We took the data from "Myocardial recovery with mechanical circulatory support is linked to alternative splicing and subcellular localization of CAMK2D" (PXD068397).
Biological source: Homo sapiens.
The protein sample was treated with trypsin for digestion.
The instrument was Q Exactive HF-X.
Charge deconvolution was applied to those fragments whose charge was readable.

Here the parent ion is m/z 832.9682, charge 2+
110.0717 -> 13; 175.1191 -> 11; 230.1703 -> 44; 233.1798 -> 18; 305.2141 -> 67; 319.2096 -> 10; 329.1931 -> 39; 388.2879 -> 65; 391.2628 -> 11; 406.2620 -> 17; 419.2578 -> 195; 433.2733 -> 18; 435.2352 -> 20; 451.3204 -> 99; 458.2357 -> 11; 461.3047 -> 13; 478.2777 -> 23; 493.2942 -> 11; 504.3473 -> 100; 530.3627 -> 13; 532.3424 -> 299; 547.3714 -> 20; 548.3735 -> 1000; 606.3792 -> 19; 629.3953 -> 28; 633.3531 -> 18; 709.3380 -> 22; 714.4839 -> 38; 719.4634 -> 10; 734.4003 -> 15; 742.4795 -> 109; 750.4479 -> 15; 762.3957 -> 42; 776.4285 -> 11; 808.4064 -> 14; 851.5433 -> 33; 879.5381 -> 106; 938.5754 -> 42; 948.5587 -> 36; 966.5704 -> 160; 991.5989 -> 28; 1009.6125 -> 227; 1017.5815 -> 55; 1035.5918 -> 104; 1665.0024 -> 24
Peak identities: y1 (451.3204), y2 (548.3735), b1 (419.2578), b2 (532.3424), b3 (629.3953), b4 (742.4795), b5 (879.5381), b6 (966.5704), y2-H2O (530.3627), b6-H2O (948.5587), a1 (391.2628), a2 (504.3473), a4 (714.4839), a5 (851.5433), a6 (938.5754), internal-PIHS (435.2352), imm. H (110.0717), whole tag (305.2141)
Putative peptide: [TMTpro]-NIPIHSC[Trioxidation]PK[TMTpro], probability 90%
Elemental formula: C60[13C]14H123N15[15N]4O21S; Intensity explained: 72%; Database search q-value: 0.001; Source protein: Optineurin (OPTN, Q96CV9); Residues: 549-557; Precursor neutral mass: 1663.922 Da